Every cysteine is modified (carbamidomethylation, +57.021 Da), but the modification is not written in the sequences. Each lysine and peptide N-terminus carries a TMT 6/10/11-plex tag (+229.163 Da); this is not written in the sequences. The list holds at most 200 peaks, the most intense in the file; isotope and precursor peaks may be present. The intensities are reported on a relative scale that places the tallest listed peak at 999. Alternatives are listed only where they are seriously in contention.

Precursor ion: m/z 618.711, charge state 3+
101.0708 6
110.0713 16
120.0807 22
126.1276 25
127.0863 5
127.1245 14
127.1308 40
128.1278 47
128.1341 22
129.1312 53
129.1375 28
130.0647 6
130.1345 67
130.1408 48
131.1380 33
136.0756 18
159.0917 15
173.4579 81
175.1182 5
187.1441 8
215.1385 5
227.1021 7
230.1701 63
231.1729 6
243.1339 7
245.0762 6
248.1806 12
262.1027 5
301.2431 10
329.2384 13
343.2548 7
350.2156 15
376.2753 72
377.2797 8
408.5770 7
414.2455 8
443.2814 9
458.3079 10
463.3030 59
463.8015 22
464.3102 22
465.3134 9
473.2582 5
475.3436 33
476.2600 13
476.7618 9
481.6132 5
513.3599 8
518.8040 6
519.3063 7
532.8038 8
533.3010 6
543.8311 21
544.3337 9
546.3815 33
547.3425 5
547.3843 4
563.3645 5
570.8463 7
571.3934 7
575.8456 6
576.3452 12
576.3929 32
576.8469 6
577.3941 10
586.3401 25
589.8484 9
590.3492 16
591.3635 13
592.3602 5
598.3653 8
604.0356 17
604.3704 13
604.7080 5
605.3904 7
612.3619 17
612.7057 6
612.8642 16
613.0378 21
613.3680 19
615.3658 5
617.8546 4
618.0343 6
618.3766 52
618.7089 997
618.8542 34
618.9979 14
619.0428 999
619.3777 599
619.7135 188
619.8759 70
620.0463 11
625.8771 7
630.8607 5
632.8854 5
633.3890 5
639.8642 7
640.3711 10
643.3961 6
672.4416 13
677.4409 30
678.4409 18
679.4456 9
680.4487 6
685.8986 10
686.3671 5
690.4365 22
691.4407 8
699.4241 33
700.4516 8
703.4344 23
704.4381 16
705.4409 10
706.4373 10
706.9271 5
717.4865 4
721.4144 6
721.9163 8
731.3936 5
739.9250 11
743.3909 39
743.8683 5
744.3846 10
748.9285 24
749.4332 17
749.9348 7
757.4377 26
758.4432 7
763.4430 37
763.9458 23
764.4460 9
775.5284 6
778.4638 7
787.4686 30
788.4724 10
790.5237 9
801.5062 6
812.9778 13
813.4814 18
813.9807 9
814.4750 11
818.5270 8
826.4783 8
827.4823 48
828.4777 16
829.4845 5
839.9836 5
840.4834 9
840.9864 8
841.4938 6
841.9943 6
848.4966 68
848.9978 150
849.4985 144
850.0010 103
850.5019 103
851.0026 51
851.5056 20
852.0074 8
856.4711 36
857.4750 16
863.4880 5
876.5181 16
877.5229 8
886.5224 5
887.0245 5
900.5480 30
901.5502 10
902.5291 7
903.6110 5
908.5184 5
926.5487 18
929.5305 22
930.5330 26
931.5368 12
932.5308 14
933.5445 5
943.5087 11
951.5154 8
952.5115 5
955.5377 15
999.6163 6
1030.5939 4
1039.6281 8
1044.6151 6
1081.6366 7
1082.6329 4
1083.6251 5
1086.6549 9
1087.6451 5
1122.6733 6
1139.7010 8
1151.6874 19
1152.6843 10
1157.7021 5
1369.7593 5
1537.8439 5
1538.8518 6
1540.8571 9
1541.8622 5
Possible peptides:
#1 VNFLPEIITLSK plus a sodium ion in place of a proton (+21.982 Da), site not determined - 90%
Peaks accounted for: 376.2753 y1 +K, 463.3030 y2 +S, 576.3929 y3 +L, 677.4409 y4 +T, 790.5237 y5 +I, 903.6110 y6 +I, 1151.6874 y8 +PE[Cation:Na], 576.3452 y8++, 632.8854 y9++ +L, 763.4430 y11++ +NF, 329.2384 b1 +V, 443.2814 b2 +N, 590.3492 b3 +F, 703.4344 b4 +L, 951.5154 b6 +PE[Cation:Na], 519.3063 y7-NH3++, 301.2431 a1, 612.7057 parent-H2O+++, 613.0378 parent-NH3+++, 618.7089 parent+++, 120.0807 immonium F, 230.1701 cleaved tag, 126.1276 reporter ion, 127.1245 reporter ion, 127.1308 reporter ion, 128.1278 reporter ion, 128.1341 reporter ion, 129.1312 reporter ion, 129.1375 reporter ion, 130.1345 reporter ion, 130.1408 reporter ion, 131.1380 reporter ion, 231.1729 cleaved tag M+1, 377.2797 y1 M+1, 464.3102 y2 M+1, 465.3134 y2 M+2, 576.8469 y8++ M+1, 577.3941 y3 M+1, 613.3680 parent-NH3+++ M+1, 619.0428 parent+++ M+1, 619.3777 parent+++ M+2, 619.7135 parent+++ M+3, 633.3890 y9++ M+1, 678.4409 y4 M+1, 679.4456 y4 M+2, 680.4487 y4 M+3, 704.4381 b4 M+1, 705.4409 b4 M+2, 763.9458 y11++ M+1, 764.4460 y11++ M+2, 952.5115 b6 M+1, 1152.6843 y8 M+1

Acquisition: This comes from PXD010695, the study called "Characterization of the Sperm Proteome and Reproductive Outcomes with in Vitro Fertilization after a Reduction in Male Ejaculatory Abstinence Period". Species of origin: Homo sapiens. Experimental condition: material: sperm from semen; clinical group: normal. The protease used was trypsin. Instrument = Orbitrap Fusion; fragmentation = HCD.